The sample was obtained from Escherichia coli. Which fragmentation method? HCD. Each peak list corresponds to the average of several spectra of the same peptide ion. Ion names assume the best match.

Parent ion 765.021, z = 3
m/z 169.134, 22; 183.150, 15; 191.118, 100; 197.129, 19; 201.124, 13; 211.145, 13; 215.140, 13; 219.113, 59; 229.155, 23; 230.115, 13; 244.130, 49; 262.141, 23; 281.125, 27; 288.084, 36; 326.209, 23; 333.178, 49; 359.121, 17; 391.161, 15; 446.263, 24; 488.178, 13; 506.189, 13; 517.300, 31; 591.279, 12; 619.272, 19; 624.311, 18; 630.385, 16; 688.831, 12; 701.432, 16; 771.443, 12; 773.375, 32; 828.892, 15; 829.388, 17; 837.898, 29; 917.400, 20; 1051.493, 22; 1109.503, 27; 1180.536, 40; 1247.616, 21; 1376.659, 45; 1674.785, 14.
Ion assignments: y2 262.141 | y3 333.178 | y4 446.263 | y5 517.300 | y6 630.385 | y8 1109.503 | y9 1180.536 | y11 1376.659 | y11++ 688.831 | y14 1674.785 | y14++ 837.898 | b2 219.113 | b4 391.161 | b5 506.189 | b6 619.272 | b9 917.400 | y2-H2O 244.130 | y14-H2O++ 828.892 | y14-NH3++ 829.388 | b5-H2O 488.178 | a2 191.118 | a6 591.279 | internal-PV-CO 169.134 | internal-LP-CO 183.150 | internal-PV 197.129 | internal-LP 211.145 | internal-GDD 288.084 | internal-AGDD 359.121
Top hit: FAGDDLPSNPVAC[+305.0682]ALAIADK (near certain)
PTMs: glutathionylation on C13
Monoisotopic mass: 2292.0402 Da
Intensity explained: 77%
Cleavages seen: 12 of 19
Protein: Glycine--tRNA ligase beta subunit (glyS, P00961)
Location: 438-457